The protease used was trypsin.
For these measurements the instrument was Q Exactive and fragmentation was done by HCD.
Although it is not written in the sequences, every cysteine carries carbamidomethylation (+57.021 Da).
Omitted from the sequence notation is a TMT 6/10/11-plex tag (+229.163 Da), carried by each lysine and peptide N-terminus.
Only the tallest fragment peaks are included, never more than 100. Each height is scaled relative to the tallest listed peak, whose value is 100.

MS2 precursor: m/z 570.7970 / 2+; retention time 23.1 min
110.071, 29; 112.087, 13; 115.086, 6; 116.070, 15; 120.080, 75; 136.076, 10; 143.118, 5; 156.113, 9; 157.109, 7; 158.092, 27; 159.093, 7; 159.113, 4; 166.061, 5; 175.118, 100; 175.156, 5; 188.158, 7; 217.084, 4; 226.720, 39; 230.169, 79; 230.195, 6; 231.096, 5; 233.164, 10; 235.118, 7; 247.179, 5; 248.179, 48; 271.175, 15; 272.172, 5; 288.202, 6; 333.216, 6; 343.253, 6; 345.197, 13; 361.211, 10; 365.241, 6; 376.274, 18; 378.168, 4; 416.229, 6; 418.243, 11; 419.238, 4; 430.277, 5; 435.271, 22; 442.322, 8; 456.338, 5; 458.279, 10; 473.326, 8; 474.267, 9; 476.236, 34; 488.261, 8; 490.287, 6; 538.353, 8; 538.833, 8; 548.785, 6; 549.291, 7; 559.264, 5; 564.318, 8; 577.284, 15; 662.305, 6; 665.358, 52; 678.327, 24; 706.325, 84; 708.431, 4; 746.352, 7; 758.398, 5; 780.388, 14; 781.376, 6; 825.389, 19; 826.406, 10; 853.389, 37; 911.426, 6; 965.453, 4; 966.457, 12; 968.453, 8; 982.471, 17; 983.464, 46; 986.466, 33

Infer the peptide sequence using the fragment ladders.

The precursor m/z of 570.7970 at charge 2+ translates to a neutral mass of 1139.579 Da.

y-ion ladder, read starting at the C-terminus, from H2O plus a proton (19.018):
y1 175.118: +156.100 = R
y2 288.202: +113.084 = L/I
y3 435.271: +147.069 = F
y4 564.318: +129.047 = E
y5 665.358: +101.040 = T
y6 780.388: +115.030 = D
The whole peptide (MH+) lies 360.20 above the last y ion, matching M with the terminal +229.16

b ions read from the N-terminal end; the starting point is a proton (1.007):
b1 361.211: +360.204 = M with the terminal +229.16
b2 476.236: +115.025 = D
b3 577.284: +101.048 = T
b4 706.325: +129.041 = E
b5 853.389: +147.064 = F
Gap from the last b ion to MH+ - H2O: 269.19 = possibly L/I + R

The peptide MDTEFLR is the match, with a theoretical mass of 1139.585 Da. Caveat: nothing in these steps tells L from I.

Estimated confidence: 99%
What each peak is:
mz,ion
175.118,y(1)
288.202,y(2)
435.271,y(3)
564.318,y(4)
665.358,y(5)
780.388,y(6)
361.211,b(1)
476.236,b(2)
577.284,b(3)
706.325,b(4)
853.389,b(5)
157.109,y(1)-18
158.092,y(1)-17
271.175,y(2)-17
418.243,y(3)-17
559.264,b(3)-18
333.216,a(1)
549.291,a(3)
678.327,a(4)
825.389,a(5)
217.084,int. DT
231.096,int. TE
378.168,int. TEF
112.087,R-17 immonium
120.080,F immonium
230.169,cleaved tag
159.093,y(1)-17 M+1